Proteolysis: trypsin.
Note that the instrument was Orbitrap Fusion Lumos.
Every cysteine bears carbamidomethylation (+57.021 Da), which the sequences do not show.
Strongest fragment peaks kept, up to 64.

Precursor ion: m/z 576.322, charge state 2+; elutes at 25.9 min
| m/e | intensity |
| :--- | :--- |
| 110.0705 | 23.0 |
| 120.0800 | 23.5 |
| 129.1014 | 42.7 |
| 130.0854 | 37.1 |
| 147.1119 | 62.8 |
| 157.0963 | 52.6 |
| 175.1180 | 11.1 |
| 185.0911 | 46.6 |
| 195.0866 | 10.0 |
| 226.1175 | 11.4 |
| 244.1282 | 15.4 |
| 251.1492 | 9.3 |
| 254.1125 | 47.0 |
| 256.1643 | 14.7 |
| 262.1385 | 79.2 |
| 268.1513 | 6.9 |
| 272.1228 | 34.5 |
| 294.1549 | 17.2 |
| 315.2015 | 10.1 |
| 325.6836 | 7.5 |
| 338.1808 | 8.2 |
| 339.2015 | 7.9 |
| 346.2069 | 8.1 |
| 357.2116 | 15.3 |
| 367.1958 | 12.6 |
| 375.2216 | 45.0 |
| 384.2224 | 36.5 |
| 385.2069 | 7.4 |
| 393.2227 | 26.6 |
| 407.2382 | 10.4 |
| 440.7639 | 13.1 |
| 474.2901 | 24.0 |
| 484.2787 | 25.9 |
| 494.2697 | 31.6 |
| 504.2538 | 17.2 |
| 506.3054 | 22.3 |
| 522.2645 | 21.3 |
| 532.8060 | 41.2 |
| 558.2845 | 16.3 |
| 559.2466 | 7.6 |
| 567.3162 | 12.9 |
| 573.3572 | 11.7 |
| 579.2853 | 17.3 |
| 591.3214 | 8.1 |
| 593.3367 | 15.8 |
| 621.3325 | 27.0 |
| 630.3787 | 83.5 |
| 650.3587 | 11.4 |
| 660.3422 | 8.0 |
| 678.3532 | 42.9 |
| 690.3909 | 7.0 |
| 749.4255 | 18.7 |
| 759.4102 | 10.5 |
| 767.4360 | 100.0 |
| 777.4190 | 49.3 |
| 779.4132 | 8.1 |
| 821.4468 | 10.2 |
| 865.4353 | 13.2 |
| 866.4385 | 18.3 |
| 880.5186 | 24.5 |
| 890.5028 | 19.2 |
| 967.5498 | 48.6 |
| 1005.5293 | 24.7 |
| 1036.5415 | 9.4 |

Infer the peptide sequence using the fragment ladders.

The precursor m/z of 576.322 at charge 2+ translates to a neutral mass of 1150.629 Da.

y series, C-terminal end first, starting from the mass of water plus a proton (19.018):
y1 147.1119: +128.0941 = K
y2 262.1385: +115.0266 = D
y3 375.2216: +113.0831 = L/I
y4 474.2901: +99.0685 = V
y5 573.3572: +99.0671 = V
y6 630.3787: +57.0215 = G
y7 767.4360: +137.0573 = H
y8 880.5186: +113.0826 = L/I
y9 967.5498: +87.0312 = S
Remaining mass between the last y ion and MH+: 184.09 = possibly P + S

b series (read from the N-terminus; start 1.007, a proton):
b2 185.0911: +184.0838 = possibly P + S
b3 272.1228: +87.0317 = S
b4 385.2069: +113.0841 = L/I
b5 522.2645: +137.0576 = H
b6 579.2853: +57.0208 = G
b7 678.3532: +99.0679 = V
b8 777.4190: +99.0658 = V
b9 890.5028: +113.0838 = L/I
b10 1005.5293: +115.0265 = D
Last b ion to MH+ minus water: 128.10 = K

Partial sequence: (184.0838 Da)SLHGVVLDK. Leu and Ile weigh the same, so both are written L.

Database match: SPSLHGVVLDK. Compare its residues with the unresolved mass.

The gap of 184.0838 is SP, calculated 184.085.
Peptide mass: 1150.635 Da (calculated).

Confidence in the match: 99%
Peak labels:
110.0705,immonium H
129.1014,y1-H2O
130.0854,y1-NH3
147.1119,y1
157.0963,a2
185.0911,b2
195.0866,internal-HG
244.1282,a3
251.1492,internal-LH
254.1125,b3-H2O
256.1643,internal-GVV
262.1385,y2
272.1228,b3
294.1549,internal-HGV
338.1808,internal-SLH
357.2116,y3-H2O
367.1958,b4-H2O
375.2216,y3
384.2224,y7(2+)
385.2069,b4
393.2227,internal-HGVV
407.2382,internal-LHGV
440.7639,y8(2+)
474.2901,y4
484.2787,y9(2+)
494.2697,a5
504.2538,b5-H2O
522.2645,b5
532.8060,y10(2+)
567.3162,parent-H2O(2+)
573.3572,y5
579.2853,b6
591.3214,internal-PSLHGV
630.3787,y6
650.3587,a7
660.3422,b7-H2O
678.3532,b7
749.4255,y7-H2O
759.4102,b8-H2O
767.4360,y7
777.4190,b8
880.5186,y8
890.5028,b9
967.5498,y9
1005.5293,b10